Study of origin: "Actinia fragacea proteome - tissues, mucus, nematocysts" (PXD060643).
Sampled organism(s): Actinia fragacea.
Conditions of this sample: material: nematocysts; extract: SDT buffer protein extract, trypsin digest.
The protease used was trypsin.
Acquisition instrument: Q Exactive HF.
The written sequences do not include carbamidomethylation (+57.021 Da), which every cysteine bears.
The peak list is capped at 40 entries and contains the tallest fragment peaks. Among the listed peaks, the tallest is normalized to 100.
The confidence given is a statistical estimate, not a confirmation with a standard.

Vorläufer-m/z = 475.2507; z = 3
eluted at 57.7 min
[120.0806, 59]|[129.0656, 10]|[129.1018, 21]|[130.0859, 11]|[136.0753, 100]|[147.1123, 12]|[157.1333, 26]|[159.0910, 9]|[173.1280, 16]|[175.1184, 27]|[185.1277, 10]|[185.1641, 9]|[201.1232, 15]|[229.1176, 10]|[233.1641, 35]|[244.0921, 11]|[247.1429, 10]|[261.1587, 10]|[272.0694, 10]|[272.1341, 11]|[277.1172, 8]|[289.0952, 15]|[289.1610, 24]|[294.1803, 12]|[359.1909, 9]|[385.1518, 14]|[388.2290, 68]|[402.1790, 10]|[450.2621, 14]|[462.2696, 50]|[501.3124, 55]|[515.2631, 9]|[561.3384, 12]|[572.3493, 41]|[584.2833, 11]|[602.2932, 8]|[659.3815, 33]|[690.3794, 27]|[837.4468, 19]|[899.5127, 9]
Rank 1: QCLLSYSALVNR
Probability: 99%
Could also be: none found
Molecular formula: C61H102N18O19S | Error: +0.9 ppm | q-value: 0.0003 | Neutral mass: 1422.730 Da | Stretches of unproven order: Q1-C2
What each peak is: 175.1184 [y1], 289.1610 [y2], 388.2290 [y3], 501.3124 [y4], 572.3493 [y5], 659.3815 [y6], 289.0952 [b2], 402.1790 [b3], 515.2631 [b4], 602.2932 [b5], 272.1341 [y2-NH3], 272.0694 [b2-NH3], 385.1518 [b3-NH3], 584.2833 [b5-H2O], 157.1333 [internal AL-CO], 173.1280 [internal LS-CO], 185.1277 [internal AL], 201.1232 [internal LS], 136.0753 [immonium Y]